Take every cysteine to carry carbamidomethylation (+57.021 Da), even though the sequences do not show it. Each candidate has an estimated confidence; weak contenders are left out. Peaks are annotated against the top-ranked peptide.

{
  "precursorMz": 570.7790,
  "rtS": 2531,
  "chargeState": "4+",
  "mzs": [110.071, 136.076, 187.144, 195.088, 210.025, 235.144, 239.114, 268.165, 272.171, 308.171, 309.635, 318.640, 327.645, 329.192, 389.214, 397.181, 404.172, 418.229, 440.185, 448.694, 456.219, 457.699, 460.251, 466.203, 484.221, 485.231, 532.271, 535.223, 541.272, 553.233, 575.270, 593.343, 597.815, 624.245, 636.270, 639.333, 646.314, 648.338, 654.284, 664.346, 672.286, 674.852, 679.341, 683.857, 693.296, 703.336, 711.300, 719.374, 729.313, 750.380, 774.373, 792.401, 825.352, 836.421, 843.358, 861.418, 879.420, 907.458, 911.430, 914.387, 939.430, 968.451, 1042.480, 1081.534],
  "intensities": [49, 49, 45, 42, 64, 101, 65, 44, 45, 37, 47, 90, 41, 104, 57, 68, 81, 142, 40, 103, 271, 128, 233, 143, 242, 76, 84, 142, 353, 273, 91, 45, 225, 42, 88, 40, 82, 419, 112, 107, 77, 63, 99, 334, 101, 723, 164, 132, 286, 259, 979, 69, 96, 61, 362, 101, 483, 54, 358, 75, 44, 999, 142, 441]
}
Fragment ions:
y12: 968.45
y10: 774.37
y9: 703.34
y13: 1081.53
y15^2: 648.34
b9: 843.36
y11: 911.43
y13^2: 541.27
y16^2: 683.86
b8: 729.31
b6-18: 553.23
y11^2: 456.22
y6: 460.25
y14^2: 597.82
b8-18: 711.30
b5-18: 466.20
y17^2: 719.37
b10^2: 457.70
b7-18: 654.28
b10-18^2: 448.69
b9-18: 825.35
y13-18^2: 532.27
y8: 646.31
b10: 914.39
b4: 397.18
b2: 239.11
y16-18^2: 674.85
y5: 389.21
imm H: 110.07
internal GH: 195.09
b7-18^2: 327.65
y15-18^2: 639.33
internal LGH: 308.17
Putative IDs:
1. HTTGSSTGNAATLLGHAGADAGGGAK (0.99)
Backbone bonds with an ion: 15 of 25
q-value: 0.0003
Source protein: Phospholipid/glycerol acyltransferase domain-containing protein (CHLRE_10g460350v5, A0A2K3DBU6)
Position in protein: 266-291
Protein's organism: Chlamydomonas reinhardtii
Residues whose order the peaks leave open: H1-T2, T3-G4, S5-G8, A19-D20, G22-K26

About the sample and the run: This one is from Chlamydomonas reinhardtii. Sample details: material: isolated lipid droplets; treatment: nitrogen starvation; genotype: abhd1-1 knockout. Digested with trypsin. Mass spectrometer: Q Exactive HF.